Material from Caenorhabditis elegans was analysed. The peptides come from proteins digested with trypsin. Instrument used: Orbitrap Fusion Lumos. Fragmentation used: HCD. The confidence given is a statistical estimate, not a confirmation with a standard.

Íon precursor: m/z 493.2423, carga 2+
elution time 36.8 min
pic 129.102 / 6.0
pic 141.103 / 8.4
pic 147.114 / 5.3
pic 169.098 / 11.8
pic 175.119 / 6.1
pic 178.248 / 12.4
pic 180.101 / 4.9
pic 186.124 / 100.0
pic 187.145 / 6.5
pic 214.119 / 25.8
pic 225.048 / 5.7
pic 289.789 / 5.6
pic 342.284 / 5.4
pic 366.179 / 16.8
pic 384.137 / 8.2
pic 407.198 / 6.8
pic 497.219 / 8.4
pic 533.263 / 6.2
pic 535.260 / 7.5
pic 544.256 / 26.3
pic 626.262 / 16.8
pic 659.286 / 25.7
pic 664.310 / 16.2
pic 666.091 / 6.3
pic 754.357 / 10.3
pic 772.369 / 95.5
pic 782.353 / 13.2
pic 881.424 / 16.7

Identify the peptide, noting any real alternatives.
NVIDHMEK, 0.99

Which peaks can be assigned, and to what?
m/z 147.114: y1
m/z 407.198: y3
m/z 544.256: y4
m/z 659.286: y5
m/z 772.369: y6
m/z 214.119: b2
m/z 129.102: y1-H2O
m/z 754.357: y6-H2O
m/z 186.124: a2
m/z 366.179: internal IDH
m/z 384.137: internal DHM
m/z 497.219: internal IDHM

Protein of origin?
Translationally-controlled tumor protein homolog (tct-1, Q93573), residues 98 to 105.

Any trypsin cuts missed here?
Count: 0.

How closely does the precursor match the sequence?
m/z (calc) = 493.2422; error = +0.2 ppm.